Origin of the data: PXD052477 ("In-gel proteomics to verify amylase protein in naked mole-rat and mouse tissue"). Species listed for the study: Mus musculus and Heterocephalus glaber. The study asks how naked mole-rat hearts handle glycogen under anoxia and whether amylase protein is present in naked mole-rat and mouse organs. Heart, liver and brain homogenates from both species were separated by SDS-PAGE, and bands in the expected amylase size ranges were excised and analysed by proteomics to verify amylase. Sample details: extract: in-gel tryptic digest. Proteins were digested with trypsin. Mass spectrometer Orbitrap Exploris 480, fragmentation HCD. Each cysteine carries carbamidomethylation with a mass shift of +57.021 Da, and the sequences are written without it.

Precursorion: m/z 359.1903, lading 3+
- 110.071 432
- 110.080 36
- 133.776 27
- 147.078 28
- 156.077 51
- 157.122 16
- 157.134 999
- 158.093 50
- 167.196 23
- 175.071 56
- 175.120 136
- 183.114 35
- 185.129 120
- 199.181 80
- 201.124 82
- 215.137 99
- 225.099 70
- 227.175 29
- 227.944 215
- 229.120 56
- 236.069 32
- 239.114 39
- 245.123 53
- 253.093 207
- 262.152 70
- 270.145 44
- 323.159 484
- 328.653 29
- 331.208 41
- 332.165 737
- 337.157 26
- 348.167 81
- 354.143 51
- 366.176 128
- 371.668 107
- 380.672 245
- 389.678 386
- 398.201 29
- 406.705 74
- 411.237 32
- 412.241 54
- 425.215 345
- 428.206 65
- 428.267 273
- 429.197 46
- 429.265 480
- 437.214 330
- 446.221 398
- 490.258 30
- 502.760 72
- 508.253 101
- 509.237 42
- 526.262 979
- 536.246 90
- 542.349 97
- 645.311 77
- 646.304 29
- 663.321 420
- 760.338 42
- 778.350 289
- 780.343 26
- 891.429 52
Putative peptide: AILDHTYSR 99%
Calculated monoisotopic mass: 1074.5458 Da
Precursor mass error: +3.0 ppm
Share of listed intensity explained: 77%
Bonds covered: 8 of 8
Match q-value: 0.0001
Precursor neutral mass: 1074.549 Da
Residues whose order the peaks leave open: none
Fragment annotation: 110.07 = immonium H | 157.13 = a2 | 158.09 = y1-NH3 | 175.12 = y1 | 185.13 = b2 | 199.18 = IL-CO internal | 201.12 = LD-CO internal | 225.10 = DH-CO internal | 227.18 = IL internal | 229.12 = LD internal | 239.11 = HT internal | 245.12 = y2-NH3 | 253.09 = DH internal | 262.15 = y2 | 323.16 = y5-H2O++ | 332.17 = y5++ | 354.14 = DHT internal | 366.18 = LDH internal | 380.67 = y6-H2O++ | 389.68 = y6++ | 425.22 = y3 | 437.21 = y7-H2O++ | 446.22 = y7++ | 502.76 = y8++ | 508.25 = y4-H2O | 509.24 = y4-NH3 | 526.26 = y4 | 645.31 = y5-H2O | 663.32 = y5 | 760.34 = y6-H2O | 778.35 = y6 | 891.43 = y7